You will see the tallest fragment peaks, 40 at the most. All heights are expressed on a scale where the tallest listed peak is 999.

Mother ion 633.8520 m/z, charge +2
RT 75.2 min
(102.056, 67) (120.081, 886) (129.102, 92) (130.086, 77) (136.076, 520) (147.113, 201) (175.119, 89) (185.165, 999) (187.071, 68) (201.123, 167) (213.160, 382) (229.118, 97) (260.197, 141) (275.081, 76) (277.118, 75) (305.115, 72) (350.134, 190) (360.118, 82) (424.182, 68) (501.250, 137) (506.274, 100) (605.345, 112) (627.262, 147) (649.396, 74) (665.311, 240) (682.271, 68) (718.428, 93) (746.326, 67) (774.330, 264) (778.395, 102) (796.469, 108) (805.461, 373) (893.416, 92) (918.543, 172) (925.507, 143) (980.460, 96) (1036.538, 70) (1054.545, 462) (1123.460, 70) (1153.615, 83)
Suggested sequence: IVEEFFEILK
Certainty: confident
Modifications: none | Theoretical neutral mass: 1265.6907 Da | Matched intensity: 56% | Bond coverage: 7 of 9 | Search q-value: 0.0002 | Protein's organism: Psylliodes chrysocephalus | Order taken from the database: F6-I8
Peak assignments:
m/z 102.056: imm. E
m/z 120.081: imm. F
m/z 129.102: y(1)-H2O
m/z 130.086: y(1)-NH3
m/z 147.113: y(1)
m/z 185.165: a(2)
m/z 201.123: int. VE-CO
m/z 213.160: b(2)
m/z 229.118: int. VE
m/z 260.197: y(2)
m/z 277.118: int. EF
m/z 649.396: y(5)
m/z 796.469: y(6)
m/z 925.507: y(7)
m/z 1036.538: y(8)-H2O
m/z 1054.545: y(8)
m/z 1153.615: y(9)

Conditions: organism=Psylliodes chrysocephalus. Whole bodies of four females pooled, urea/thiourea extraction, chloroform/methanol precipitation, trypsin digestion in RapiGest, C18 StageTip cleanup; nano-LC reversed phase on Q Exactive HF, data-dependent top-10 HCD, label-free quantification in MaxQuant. Experimental condition: material: whole body, adult females (pool of 4). Cleavage enzyme: trypsin. Fragmentation mode: HCD.